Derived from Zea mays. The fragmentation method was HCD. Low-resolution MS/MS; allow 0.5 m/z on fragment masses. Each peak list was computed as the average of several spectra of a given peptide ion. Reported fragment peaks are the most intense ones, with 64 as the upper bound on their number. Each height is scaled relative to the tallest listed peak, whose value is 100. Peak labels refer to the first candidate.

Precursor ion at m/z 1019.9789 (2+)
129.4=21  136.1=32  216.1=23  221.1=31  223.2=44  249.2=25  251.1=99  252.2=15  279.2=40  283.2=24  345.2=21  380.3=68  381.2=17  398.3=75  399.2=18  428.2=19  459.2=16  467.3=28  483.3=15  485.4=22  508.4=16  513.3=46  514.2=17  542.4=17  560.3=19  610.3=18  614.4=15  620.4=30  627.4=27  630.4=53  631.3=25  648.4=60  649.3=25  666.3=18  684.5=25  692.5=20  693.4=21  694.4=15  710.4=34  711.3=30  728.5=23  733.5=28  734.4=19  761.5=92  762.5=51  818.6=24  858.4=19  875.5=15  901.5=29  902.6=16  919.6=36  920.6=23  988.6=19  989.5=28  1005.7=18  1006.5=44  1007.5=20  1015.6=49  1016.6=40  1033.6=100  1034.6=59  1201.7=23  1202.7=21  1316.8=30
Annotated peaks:
m/z 279.2: y2 +FI
m/z 380.3: y3 +T
m/z 1006.5: y9
m/z 251.1: b2 +HL
m/z 398.3: b3 +F
m/z 485.4: b4 +S
m/z 648.4: b5 +Y
m/z 761.5: b6 +I
m/z 818.6: b7 +G
m/z 919.6: b8 +T
m/z 1033.6: b9 +N
m/z 1201.7: b11 +PA
m/z 989.5: y9-NH3
m/z 467.3: b4-H2O
m/z 630.4: b5-H2O
m/z 901.5: b8-H2O
m/z 1015.6: b9-H2O
m/z 223.2: a2
m/z 620.4: a5
m/z 733.5: a6
m/z 136.1: imm(Y)
m/z 381.2: y3 M+1
m/z 399.2: b3 M+1
m/z 631.3: b5-H2O M+1
m/z 649.3: b5 M+1
m/z 762.5: b6 M+1
m/z 902.6: b8-H2O M+1
m/z 920.6: b8 M+1
m/z 1007.5: y9 M+1
m/z 1016.6: b9-H2O M+1
m/z 1034.6: b9 M+1
m/z 1202.7: b11 M+1
Peptide: HLFSYIGTNPANDDNTFI
Confidence: 99%
PTMs: none; Calculated monoisotopic mass: 2037.9432 Da; Explained intensity: 66%; Backbone bonds with an ion: 11 of 17; Order not shown by the fragments: H1-L2, P10-A11, N12-N15, F17-I18